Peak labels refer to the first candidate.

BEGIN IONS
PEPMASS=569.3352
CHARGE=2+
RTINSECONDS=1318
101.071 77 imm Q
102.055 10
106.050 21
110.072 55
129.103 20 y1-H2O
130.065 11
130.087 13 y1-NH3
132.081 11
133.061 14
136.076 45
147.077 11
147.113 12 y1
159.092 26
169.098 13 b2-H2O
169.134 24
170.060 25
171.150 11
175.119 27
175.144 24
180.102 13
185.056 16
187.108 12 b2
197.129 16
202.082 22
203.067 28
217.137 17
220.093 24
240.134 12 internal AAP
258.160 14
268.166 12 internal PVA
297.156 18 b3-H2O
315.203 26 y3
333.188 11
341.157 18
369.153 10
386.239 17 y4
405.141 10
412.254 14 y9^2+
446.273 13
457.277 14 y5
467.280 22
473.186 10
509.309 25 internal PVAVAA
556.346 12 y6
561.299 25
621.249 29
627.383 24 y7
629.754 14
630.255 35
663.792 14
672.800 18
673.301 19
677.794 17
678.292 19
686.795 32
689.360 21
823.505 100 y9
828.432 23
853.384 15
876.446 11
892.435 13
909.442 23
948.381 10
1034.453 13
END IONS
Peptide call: VSQPVAVAAPAK 0.99
PTMs: none | Elemental formula: C51H88N14O15 | Backbone bonds with an ion: 8 of 11 | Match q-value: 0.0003 | Observed mass: 1136.656 Da | Order not fixed by the main ion series: V1-S2, P4-V5, P10-A11

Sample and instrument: Species in the dataset: Homo sapiens and Mycobacterium tuberculosis H37Rv. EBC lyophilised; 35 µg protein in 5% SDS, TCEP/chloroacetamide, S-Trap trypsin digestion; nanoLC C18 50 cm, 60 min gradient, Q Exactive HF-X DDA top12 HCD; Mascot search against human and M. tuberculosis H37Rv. Experimental condition: material: exhaled breath condensate; extract: total protein, trypsin digest. Protease: trypsin. MS/MS acquired on Q Exactive HF-X.